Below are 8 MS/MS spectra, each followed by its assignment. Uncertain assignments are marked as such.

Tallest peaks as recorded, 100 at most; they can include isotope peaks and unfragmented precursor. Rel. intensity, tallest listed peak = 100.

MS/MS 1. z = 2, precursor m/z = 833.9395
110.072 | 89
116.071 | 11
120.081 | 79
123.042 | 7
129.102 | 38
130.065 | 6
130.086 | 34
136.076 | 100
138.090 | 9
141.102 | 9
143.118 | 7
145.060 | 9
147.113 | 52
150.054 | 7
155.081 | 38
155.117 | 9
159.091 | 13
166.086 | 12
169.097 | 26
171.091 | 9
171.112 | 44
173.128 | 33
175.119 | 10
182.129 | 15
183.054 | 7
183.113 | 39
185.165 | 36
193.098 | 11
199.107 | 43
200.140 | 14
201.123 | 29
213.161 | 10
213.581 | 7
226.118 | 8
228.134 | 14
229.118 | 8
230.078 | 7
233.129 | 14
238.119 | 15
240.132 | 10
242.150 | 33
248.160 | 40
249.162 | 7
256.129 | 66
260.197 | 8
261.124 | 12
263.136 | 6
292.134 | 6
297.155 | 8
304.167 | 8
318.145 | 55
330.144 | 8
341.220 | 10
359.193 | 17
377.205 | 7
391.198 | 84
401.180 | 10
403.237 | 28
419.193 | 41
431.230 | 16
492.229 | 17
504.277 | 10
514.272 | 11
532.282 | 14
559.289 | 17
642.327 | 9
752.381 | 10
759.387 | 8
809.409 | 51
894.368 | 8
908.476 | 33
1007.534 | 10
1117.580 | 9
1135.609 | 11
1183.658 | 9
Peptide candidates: {"TPGYLQVVGFIDQ(+0.98)TK": "almost certain, 99%"}
Fragment assignments: y1 147.113 | y2 248.160 | y3 377.205 | y4 492.229 | y6 752.381 | y7 809.409 | y8 908.476 | y9 1007.534 | y9 2+ 504.277 | y10 1135.609 | b2 199.107 | b3 256.129 | b4 419.193 | b5 532.282 | y1-H2O 129.102 | y1-NH3 130.086 | y3-H2O 359.193 | y10-H2O 1117.580 | y10-H2O 2+ 559.289 | b3-H2O 238.119 | b4-H2O 401.180 | b5-H2O 514.272 | b6-H2O 642.327 | a2 171.112 | a3 228.134 | a4 391.198 | internal PG 155.081 | internal ID-CO 201.123 | internal ID 229.118 | internal LQ 242.150 | internal VGF 304.167 | internal PGY 318.145 | internal LQV 341.220 | internal VVGF 403.237 | internal PGYL 431.230 | F immonium 120.081 | Y immonium 136.076 | y2 isotope 249.162

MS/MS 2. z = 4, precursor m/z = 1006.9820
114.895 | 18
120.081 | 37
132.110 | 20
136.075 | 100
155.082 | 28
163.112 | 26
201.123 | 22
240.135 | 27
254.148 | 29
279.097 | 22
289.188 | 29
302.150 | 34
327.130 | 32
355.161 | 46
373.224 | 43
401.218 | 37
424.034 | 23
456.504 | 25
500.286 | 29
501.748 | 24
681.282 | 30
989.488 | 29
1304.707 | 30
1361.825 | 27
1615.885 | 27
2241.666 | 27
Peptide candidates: {"GPFVVYDPNDPAADLYDVDNDDTVITLVDWYHVAAK selected as M+2": "about even, 45%", "GPFVVYDPN(+0.98)DPAADLYDVDNDDTVITLVDWYHVAAK selected as M+1": "less likely, 10%", "GPFVVYDPNDPAADLYDVDN(+0.98)DDTVITLVDWYHVAAK selected as M+1": "less likely, 10%"}
The 1 Da shift has two readings: isotope or deamidation.
Fragment assignments, assuming the first: y3 289.188 | y14 1615.885 | b2 155.082 | b3 302.150 | b4 401.218 | b5 500.286 | y2-NH3 201.123 | a4 373.224 | internal PAA 240.135 | internal YD 279.097 | internal DPN 327.130 | internal DPAA 355.161 | F immonium 120.081 | Y immonium 136.075

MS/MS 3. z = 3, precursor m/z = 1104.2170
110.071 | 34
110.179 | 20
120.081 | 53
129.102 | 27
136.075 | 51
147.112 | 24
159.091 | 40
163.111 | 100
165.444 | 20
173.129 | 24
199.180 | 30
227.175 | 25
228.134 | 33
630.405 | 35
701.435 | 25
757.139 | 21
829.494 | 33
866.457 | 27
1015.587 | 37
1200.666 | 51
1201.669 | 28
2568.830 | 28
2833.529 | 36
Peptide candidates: {"IIFGVM(+15.99)N(+0.98)EPHDIPDIDTWGQSVQAAVTAIR": "about even, 45%", "IIFGVM(+15.99)NEPHDIPDIDTWGQSVQAAVTAIR selected as M+1": "less likely, 10%"}
The 1 Da shift has two readings: isotope or deamidation.
Fragment assignments, assuming the first: y6 630.405 | y7 701.435 | y8 829.494 | y10 1015.587 | y12 1200.666 | b2 227.175 | a2 199.180 | internal VQ 228.134 | H immonium 110.071 | F immonium 120.081 | W immonium 159.091 | y12 isotope 1201.669

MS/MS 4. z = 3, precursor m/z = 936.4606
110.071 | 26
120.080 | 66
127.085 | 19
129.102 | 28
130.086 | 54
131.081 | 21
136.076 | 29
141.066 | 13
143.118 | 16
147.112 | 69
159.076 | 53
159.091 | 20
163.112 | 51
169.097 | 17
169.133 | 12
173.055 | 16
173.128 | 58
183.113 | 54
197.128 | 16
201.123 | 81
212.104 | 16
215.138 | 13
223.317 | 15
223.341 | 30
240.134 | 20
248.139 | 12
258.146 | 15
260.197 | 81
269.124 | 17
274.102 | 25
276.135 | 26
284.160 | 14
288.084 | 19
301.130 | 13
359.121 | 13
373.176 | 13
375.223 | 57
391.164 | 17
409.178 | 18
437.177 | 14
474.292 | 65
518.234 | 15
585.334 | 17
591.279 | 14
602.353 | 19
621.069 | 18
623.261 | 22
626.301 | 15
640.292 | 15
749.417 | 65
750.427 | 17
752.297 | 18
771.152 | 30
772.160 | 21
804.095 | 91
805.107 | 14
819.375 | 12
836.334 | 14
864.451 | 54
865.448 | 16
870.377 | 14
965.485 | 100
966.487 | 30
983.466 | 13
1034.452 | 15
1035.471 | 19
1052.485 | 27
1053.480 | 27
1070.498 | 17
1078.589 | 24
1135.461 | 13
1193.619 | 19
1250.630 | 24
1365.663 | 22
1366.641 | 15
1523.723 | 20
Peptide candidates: {"GPNANWETISLVSADGDITDFQVDLK selected as M+2": "almost certain, 99%"}
Fragment assignments: y1 147.112 | y2 260.197 | y3 375.223 | y4 474.292 | y5 602.353 | y6 749.417 | y7 864.451 | y8 965.485 | y9 1078.589 | y10 1193.619 | y11 1250.630 | y12 1365.663 | y14 1523.723 | b3 269.124 | b6 640.292 | b8 870.377 | b9 983.466 | b10 1070.498 | y1-H2O 129.102 | y1-NH3 130.086 | y5-NH3 585.334 | b5-NH3 437.177 | b6-NH3 623.261 | b7-NH3 752.297 | b10-H2O 1052.485 | b10-NH3 1053.480 | a2 127.085 | internal SA-CO 131.081 | internal SA-H2O 141.066 | internal SA 159.076 | internal DG 173.055 | internal IS-CO 173.128 | internal IS-H2O 183.113 | internal TI-H2O 197.128 | internal IS 201.123 | internal PN 212.104 | internal TI 215.138 | internal VSA-H2O 240.134 | internal FQ-CO 248.139 | internal VSA 258.146 | internal FQ 276.135 | internal DGD 288.084 | internal NW 301.130 | internal ADGD 359.121 | internal DFQ 391.164 | F immonium 120.080 | W immonium 159.091 | y6 isotope 750.427 | y7 isotope 865.448 | y8 isotope 966.487

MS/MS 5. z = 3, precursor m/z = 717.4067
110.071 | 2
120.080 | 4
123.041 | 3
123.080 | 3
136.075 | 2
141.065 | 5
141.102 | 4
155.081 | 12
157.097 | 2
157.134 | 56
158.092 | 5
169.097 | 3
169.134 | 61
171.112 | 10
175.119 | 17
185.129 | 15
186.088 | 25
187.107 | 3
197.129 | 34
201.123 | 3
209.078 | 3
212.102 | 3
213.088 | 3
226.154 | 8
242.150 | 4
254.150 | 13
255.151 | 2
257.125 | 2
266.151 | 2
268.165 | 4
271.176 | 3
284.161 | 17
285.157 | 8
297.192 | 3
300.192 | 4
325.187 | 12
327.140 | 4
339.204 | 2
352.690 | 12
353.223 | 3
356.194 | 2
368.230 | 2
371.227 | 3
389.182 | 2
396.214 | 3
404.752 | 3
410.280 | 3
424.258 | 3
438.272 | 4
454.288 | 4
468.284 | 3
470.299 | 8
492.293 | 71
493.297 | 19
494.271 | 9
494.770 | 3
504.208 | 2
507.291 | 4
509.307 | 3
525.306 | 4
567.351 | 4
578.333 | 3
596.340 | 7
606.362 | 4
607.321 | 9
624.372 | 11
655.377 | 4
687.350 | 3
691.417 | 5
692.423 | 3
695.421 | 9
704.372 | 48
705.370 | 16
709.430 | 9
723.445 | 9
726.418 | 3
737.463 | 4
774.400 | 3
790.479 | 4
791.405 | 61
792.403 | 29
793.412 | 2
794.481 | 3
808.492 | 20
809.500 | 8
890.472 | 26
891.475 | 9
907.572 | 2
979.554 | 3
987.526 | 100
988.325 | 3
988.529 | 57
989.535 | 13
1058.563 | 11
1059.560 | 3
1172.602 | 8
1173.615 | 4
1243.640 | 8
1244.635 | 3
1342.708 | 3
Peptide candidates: {"AIGPVASLVVANAPVSPDGFLR": "almost certain, 99%"}
Fragment assignments: y1 175.119 | y4 492.293 | y5 607.321 | y6 704.372 | y6 2+ 352.690 | y7 791.405 | y8 890.472 | y9 987.526 | y9 2+ 494.271 | y10 1058.563 | y11 1172.602 | y12 1243.640 | y13 1342.708 | b2 185.129 | b3 242.150 | b4 339.204 | b5 438.272 | b6 509.307 | b7 596.340 | b8 709.430 | b9 808.492 | y1-NH3 158.092 | y2-NH3 271.176 | y6-NH3 687.350 | b7-H2O 578.333 | b8-H2O 691.417 | b9-H2O 790.479 | a2 157.134 | internal AP-CO 141.102 | internal GP 155.081 | internal AP 169.097 | internal PV-CO 169.134 | internal IG 171.112 | internal AN 186.088 | internal VS 187.107 | internal PV 197.129 | internal SL 201.123 | internal PD 213.088 | internal GPV 254.150 | internal ANA 257.125 | internal PVS-H2O 266.151 | internal IGP 268.165 | internal PVS 284.161 | internal VAN 285.157 | internal SLV 300.192 | internal GPVA 325.187 | internal VANA 356.194 | internal VASL 371.227 | internal PVASL 468.284 | internal PVASLV 567.351 | F immonium 120.080 | internal GPV isotope 255.151 | y4 isotope 493.297 | y9 2+ isotope 494.770 | b8-H2O isotope 692.423 | y6 isotope 705.370 | y7 isotope 792.403 | y7 2nd isotope 793.412 | b9 isotope 809.500 | y8 isotope 891.475 | y9 isotope 988.529 | y9 2nd isotope 989.535 | y10 isotope 1059.560 | y11 isotope 1173.615 | y12 isotope 1244.635

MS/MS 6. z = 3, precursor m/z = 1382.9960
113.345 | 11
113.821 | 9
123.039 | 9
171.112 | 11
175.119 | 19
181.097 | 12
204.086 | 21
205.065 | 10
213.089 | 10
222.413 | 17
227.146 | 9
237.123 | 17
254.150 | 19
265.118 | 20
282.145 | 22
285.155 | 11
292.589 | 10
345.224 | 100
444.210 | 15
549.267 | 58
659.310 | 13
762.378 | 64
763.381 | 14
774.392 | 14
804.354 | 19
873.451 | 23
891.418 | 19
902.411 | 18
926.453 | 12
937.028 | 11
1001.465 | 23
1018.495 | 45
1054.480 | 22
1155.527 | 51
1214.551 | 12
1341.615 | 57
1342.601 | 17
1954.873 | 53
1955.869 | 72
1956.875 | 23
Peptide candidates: {"TYANVQQNVGM(+15.99)GVQLSDLASVPTTWQWTYESQSDGLR selected as M+1": "highly likely, 85%"}
Fragment assignments: y1 175.119 | y3 345.224 | y7 762.378 | y8 891.418 | y9 1054.480 | y10 1155.527 | y11 1341.615 | b2 265.118 | b5 549.267 | b9 1018.495 | b6-H2O 659.310 | b9-NH3 1001.465 | a2 237.123 | internal GL 171.112 | internal GM(+15.99) 205.065 | internal ANV 285.155 | internal QLSD 444.210 | y7 isotope 763.381

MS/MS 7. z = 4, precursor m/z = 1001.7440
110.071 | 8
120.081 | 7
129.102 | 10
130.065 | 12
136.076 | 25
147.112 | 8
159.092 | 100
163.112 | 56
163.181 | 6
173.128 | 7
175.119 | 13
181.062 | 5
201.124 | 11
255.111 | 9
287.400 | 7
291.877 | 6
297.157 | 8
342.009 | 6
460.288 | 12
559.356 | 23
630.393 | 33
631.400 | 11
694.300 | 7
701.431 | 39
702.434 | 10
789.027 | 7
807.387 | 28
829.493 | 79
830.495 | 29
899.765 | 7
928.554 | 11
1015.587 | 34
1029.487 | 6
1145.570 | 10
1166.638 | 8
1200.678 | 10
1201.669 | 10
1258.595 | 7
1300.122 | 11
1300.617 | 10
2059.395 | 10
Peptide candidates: {"YASEDKIIFGVM(+15.99)NEPHDIPDIDTWGQSVQAAVTAIR selected as M+1": "more likely than not, 65%", "YASEDKIIFGVM(+15.99)N(+0.98)EPHDIPDIDTWGQSVQAAVTAIR": "less likely, 15%"}
The 1 Da shift has two readings: isotope or deamidation.
Fragment assignments, assuming the first: y1 175.119 | y4 460.288 | y5 559.356 | y6 630.393 | y7 701.431 | y8 829.493 | y9 928.554 | y10 1015.587 | y12 1200.678 | b6 694.300 | b7 807.387 | b22 2+ 1258.595 | b18-H2O 2+ 1029.487 | internal VT-CO 173.128 | internal VT 201.124 | H immonium 110.071 | F immonium 120.081 | Y immonium 136.076 | W immonium 159.092 | y6 isotope 631.400 | y7 isotope 702.434 | y8 isotope 830.495

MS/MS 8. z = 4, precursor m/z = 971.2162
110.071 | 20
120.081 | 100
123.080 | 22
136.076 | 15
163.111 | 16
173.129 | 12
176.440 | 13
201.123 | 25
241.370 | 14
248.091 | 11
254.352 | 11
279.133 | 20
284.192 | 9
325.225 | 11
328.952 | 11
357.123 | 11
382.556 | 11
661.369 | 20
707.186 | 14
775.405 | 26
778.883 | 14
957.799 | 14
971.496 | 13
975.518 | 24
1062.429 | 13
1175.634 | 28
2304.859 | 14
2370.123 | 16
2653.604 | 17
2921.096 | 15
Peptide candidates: {"ISGIFSATSQADFDEAFDDFISQN(+0.98)VSITVNGQSLTR": "less likely, 25%", "ISGIFSATSQADFDEAFDDFISQNVSITVNGQSLTR selected as M+1": "less likely, 20%", "ISGIFSATSQ(+0.98)ADFDEAFDDFISQNVSITVNGQSLTR": "less likely, 5%", "ISGIFSATSQADFDEAFDDFISQ(+0.98)NVSITVNGQSLTR": "less likely, 5%"}
The 1 Da shift has two readings: isotope or deamidation.
Fragment assignments, assuming the first: y7 775.405 | y9 975.518 | y11 1175.634 | b2 201.123 | a2 173.129 | F immonium 120.081

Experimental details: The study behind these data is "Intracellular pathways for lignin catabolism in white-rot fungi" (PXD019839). Species listed for the study: Trametes versicolor and Gelatoporia subvermispora. The study asks whether white-rot fungi (Trametes versicolor and Gelatoporia subvermispora) take up lignin-derived aromatic compounds and route them into central carbon metabolism through intracellular catabolic pathways. Multi-omics, including proteomics of fungal cultures likely grown on poplar, was used. Digestion: trypsin. MS/MS acquired on Q Exactive.